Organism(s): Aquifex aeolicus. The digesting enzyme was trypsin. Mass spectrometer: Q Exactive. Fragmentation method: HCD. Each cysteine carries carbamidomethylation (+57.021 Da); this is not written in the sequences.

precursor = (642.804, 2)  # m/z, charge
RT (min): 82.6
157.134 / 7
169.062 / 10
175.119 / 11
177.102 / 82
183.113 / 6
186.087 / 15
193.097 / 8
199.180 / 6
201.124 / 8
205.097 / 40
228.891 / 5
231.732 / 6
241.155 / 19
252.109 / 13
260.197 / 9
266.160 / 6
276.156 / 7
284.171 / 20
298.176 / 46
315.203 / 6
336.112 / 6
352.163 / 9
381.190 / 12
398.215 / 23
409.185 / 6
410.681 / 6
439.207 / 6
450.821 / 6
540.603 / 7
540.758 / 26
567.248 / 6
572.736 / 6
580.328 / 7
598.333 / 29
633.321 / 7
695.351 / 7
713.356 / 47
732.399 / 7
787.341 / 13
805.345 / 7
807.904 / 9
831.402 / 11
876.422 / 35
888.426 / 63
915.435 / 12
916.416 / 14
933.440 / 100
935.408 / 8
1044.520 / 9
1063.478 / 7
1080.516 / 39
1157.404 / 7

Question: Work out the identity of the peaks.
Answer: 284.171 (y2) | 398.215 (y3) | 598.333 (y5) | 713.356 (y6) | 876.422 (y7) | 933.440 (y8) | 1080.516 (y9) | 540.758 (y9++) | 205.097 (b2) | 352.163 (b3) | 409.185 (b4) | 266.160 (y2-H2O) | 381.190 (y3-NH3) | 580.328 (y5-H2O) | 695.351 (y6-H2O) | 915.435 (y8-H2O) | 916.416 (y8-NH3) | 1063.478 (y9-NH3) | 177.102 (a2) | 183.113 (internal SI-H2O) | 201.124 (internal SI) | 252.109 (internal NH)

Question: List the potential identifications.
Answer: GFFGYDSINHK - 99%

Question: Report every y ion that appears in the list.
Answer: y2, y3, y5, y6, y7, y8 and y9.

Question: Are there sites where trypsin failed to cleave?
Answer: No, none.

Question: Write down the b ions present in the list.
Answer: b2, b3 and b4.